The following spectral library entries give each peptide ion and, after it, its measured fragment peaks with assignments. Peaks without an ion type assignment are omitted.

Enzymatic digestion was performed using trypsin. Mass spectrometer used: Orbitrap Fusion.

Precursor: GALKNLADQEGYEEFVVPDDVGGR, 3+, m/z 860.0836
<pre>
715.336 = 100 "y7"
814.404 = 49 "y8"
913.471 = 30 "y9"
1060.539 = 17 "y10"
358.171 = 12 "y7++"
388.229 = 10 "y4"
503.258 = 10 "y5"
1189.584 = 7 "y11"
833.390 = 7 "b15++"
1097.551 = 6 "b11"
783.434 = 6 "b8"
759.857 = 5 "b14++"
668.410 = 5 "b7"
1040.528 = 5 "b10"
597.368 = 4 "b6"
618.281 = 4 "y6"
698.312 = 4 "y7-NH3"
1319.631 = 4 "y12 iso1"
751.347 = 4 "b14-NH3++"
407.708 = 4 "y8++"
1260.621 = 4 "b12"
1318.637 = 4 "y12"
259.091 = 3 "internal EE"
479.174 = 3 "internal EGYE"
911.495 = 3 "b9"
213.087 = 3 "internal PD"
1519.719 = 3 "b14 iso1"
882.920 = 2 "b16++"
289.161 = 2 "y3"
1518.705 = 2 "b14"
1171.570 = 2 "y11-H2O"
</pre>
ID confidence: 0.99

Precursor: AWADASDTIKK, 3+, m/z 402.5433
<pre>
230.128 = 100 "a2"
691.398 = 87 "y6"
129.102 = 75 "y1-H2O"
762.436 = 75 "y7"
159.076 = 72 "internal AS"
187.070 = 55 "internal AD"
258.123 = 53 "b2"
141.065 = 46 "internal AS-H2O"
381.722 = 45 "y7++"
275.207 = 42 "y2"
474.754 = 41 "y9++"
159.091 = 40 "Imm-W"
147.112 = 39 "y1"
877.462 = 37 "y8"
439.235 = 35 "y8++"
489.340 = 31 "y4"
131.081 = 27 "internal AS-CO"
175.071 = 26 "internal SD-CO"
130.086 = 18 "y1-NH3"
430.232 = 14 "y8-H2O++"
346.202 = 13 "y6++"
465.748 = 13 "y9-H2O++"
304.114 = 11 "internal SDT"
388.292 = 10 "y3"
673.386 = 10 "y6-H2O"
257.197 = 10 "y2-H2O"
242.186 = 10 "internal IK"
203.066 = 9 "internal SD"
948.496 = 9 "y9"
744.427 = 9 "y7-H2O"
</pre>
ID confidence: 0.99